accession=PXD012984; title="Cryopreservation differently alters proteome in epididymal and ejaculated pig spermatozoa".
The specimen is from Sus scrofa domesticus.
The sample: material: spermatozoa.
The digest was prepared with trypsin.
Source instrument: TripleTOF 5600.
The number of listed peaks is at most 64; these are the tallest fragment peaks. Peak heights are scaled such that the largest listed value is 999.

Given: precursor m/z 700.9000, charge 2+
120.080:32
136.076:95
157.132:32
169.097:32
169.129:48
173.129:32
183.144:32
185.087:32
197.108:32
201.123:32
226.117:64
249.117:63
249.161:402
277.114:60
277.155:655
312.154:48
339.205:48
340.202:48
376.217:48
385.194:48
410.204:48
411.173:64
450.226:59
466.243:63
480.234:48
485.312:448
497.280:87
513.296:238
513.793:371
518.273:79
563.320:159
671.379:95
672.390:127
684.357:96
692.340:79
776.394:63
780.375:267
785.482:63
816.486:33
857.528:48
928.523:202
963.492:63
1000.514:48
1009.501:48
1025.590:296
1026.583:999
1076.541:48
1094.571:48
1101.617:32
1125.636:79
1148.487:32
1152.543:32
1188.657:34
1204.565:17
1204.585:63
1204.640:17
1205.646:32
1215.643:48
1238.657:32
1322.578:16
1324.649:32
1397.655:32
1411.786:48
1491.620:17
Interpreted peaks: 136.076 immonium Y, 249.161 a2, 277.155 b2, 339.205 PQI internal, 376.217 b3, 485.312 y4, 513.296 y9++, 671.379 y5, 928.523 y8, 1025.590 y9
Peptide candidates:
1. LYVPGSLWPQIK (90%)
PTMs: none
Theoretical neutral mass: 1399.7864 Da
Intensity explained: 38%
Observed mass: 1399.785 Da